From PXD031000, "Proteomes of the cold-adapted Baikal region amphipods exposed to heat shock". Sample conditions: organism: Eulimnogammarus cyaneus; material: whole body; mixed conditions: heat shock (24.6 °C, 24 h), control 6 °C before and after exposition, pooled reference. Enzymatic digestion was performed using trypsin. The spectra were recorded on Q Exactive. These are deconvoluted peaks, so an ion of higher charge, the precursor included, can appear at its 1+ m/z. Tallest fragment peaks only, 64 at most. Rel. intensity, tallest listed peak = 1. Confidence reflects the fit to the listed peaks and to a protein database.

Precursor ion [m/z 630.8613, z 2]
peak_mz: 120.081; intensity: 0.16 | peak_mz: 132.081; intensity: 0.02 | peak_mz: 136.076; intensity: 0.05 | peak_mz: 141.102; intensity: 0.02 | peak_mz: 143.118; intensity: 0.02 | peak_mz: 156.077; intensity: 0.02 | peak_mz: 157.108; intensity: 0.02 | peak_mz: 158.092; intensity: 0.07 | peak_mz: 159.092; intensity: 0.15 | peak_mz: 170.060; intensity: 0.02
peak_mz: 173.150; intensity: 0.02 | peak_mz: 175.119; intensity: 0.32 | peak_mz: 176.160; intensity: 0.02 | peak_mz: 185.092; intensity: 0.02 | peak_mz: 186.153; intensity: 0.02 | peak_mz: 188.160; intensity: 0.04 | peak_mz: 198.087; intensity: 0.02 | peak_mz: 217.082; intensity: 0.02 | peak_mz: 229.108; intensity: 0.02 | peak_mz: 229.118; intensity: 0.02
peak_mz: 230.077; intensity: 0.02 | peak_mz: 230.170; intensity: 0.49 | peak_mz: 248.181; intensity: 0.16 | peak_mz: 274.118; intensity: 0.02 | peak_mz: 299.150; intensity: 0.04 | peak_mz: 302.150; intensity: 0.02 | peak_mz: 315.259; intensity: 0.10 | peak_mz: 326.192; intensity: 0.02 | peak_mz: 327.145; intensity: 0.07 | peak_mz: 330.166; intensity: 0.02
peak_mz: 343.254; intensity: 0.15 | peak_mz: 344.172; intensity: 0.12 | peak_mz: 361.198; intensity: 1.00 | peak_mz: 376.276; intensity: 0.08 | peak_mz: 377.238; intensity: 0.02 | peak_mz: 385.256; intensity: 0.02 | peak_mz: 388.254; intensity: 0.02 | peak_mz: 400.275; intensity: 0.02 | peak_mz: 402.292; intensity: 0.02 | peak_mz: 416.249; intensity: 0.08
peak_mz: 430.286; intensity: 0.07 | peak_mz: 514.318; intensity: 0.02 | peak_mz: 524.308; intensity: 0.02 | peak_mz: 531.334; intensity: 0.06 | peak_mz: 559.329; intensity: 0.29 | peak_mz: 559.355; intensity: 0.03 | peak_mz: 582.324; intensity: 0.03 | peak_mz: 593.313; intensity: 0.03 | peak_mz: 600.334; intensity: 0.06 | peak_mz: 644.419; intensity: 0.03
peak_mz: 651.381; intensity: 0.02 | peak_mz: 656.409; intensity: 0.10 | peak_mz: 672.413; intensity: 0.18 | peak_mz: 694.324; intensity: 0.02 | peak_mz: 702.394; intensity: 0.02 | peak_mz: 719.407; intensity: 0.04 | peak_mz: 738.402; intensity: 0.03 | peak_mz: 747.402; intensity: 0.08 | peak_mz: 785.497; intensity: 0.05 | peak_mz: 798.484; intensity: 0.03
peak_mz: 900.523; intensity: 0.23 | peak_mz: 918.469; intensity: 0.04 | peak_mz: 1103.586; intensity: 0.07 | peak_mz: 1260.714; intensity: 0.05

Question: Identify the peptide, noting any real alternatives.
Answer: [+229.1629]-LSELLDWR, 0.99

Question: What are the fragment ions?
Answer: y1-18 at 157.108; y1-17 at 158.092; imm W at 159.092; y1 at 175.119; internal SE at 217.082; internal LD at 229.118; tag ion at 230.170; a1 at 315.259; internal SEL at 330.166; b1 at 343.254; y2-17 at 344.172; y2 at 361.198; a2 at 402.292; b2 at 430.286; a3 at 531.334; b3 at 559.329; a4 at 644.419; b4 at 672.413; y5 at 702.394; b5 at 785.497; b6 at 900.523; y7 at 918.469; prec at 1260.714